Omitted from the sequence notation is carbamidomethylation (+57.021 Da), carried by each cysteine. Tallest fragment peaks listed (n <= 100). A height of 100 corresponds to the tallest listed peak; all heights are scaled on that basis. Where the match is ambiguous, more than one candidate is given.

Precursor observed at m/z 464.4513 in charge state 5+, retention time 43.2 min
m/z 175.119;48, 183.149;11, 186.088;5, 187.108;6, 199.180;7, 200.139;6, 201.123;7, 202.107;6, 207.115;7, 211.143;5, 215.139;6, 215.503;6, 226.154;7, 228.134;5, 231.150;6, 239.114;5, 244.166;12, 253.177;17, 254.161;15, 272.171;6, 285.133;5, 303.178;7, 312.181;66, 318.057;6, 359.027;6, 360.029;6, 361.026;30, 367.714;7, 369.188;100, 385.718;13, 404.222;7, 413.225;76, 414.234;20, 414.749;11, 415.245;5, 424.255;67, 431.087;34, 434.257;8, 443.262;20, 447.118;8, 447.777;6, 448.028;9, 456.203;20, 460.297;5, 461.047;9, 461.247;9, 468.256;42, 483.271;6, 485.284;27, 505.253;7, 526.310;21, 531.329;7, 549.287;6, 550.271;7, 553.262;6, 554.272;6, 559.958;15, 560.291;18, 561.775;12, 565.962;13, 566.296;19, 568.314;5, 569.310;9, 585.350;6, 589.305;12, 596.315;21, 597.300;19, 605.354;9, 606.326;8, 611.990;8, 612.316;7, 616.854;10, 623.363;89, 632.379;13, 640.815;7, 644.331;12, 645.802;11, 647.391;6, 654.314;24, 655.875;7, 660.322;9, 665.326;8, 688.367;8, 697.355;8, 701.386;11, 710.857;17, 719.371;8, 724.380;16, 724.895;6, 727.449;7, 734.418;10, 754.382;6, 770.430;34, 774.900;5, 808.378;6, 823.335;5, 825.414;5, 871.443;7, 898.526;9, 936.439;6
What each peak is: 175.119 y1, 183.149 PL-28 internal, 186.088 NA internal, 200.139 VQ-28 internal, 207.115 y3^2+, 211.143 PL internal, 215.139 LT internal, 228.134 VQ internal, 239.114 TH internal, 254.161 b2, 285.133 FH internal, 303.178 y5-18^2+, 312.181 y2, 369.188 b3, 385.718 y6^2+, 413.225 y3, 461.047 prec-17^5+, 461.247 prec-17^5+ isotope, 468.256 b4, 483.271 y12^3+, 526.310 y4, 553.262 b9-17^2+, 561.775 b9^2+, 565.962 b14^3+, 566.296 b14^3+ isotope, 596.315 b5, 597.300 b10^2+, 605.354 y5-18, 623.363 y5, 645.802 b11-17^2+, 654.314 b11^2+, 655.875 y11^2+, 710.857 b12^2+, 724.380 b6, 770.430 y6, 774.900 b13^2+, 871.443 b7, 898.526 y7
Peptide candidates:
* RPDVQQFHNANIKFPLTHR - 99%
Mods: none | Calculated monoisotopic mass: 2317.2192 Da | Error: +0.4 ppm | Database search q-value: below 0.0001 | Species: Ectocarpus siliculosus

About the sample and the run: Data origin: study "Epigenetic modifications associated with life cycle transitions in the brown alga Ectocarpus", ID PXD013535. Organism of origin: Ectocarpus siliculosus. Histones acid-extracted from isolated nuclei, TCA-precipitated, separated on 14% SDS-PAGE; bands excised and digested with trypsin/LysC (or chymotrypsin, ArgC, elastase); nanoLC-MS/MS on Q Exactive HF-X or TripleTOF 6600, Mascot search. Sample conditions: strain: Ec32; material: histones from isolated nuclei; extract: acid-extracted histones, SDS-PAGE gel band, protease digest. Protein cleavage by trypsin. For these measurements the instrument was Q Exactive HF-X and fragmentation was done by HCD.